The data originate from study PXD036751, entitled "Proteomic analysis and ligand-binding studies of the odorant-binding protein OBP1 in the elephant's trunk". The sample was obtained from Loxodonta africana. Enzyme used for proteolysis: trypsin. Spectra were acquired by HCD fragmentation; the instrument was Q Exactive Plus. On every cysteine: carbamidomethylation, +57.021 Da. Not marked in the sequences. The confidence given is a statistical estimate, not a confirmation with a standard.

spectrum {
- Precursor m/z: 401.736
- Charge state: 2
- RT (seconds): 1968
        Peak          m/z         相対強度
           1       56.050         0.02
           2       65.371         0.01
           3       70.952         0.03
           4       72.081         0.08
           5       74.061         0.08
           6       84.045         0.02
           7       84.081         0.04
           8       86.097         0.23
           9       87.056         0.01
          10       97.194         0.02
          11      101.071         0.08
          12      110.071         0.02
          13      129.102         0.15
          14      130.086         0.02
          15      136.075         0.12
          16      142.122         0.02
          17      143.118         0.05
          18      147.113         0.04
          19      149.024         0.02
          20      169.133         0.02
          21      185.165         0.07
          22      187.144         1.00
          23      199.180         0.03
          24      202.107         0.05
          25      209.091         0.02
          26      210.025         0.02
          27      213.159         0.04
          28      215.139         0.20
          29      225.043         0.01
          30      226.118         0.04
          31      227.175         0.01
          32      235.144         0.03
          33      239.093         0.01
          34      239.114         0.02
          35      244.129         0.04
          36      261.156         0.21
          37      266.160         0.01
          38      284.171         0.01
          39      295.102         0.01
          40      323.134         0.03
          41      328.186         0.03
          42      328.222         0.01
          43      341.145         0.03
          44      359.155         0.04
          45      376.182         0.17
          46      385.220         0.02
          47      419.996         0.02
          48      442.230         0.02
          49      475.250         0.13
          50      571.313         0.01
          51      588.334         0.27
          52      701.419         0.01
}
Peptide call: TLLVDNK
Estimated probability: 99%
PTMs: none
Matched intensity: 80%
Cleavages seen: 6 of 6
Observed mass: 801.457 Da
What each peak is: {"a(2)+": 187.144, "y(5)+": 588.334, "immonium L/I": 86.097, "y(2)+": 261.156, "b(2)+": 215.139, "y(3)+": 376.182, "y(1)-H2O+": 129.102, "y(4)+": 475.250, "a(1)+": 74.061, "immonium V": 72.081, "int. LV-CO": 185.165, "y(3)-NH3+": 359.155, "int. LV": 213.159, "y(2)-NH3+": 244.129, "immonium K-NH3": 84.081, "y(1)+": 147.113, "int. LL-CO": 199.180, "int. LVD": 328.186, "y(1)-NH3+": 130.086, "int. LVDN": 442.230, "b(3)+": 328.222, "int. LL": 227.175, "y(5)-NH3+": 571.313, "immonium N": 87.056, "y(6)+": 701.419}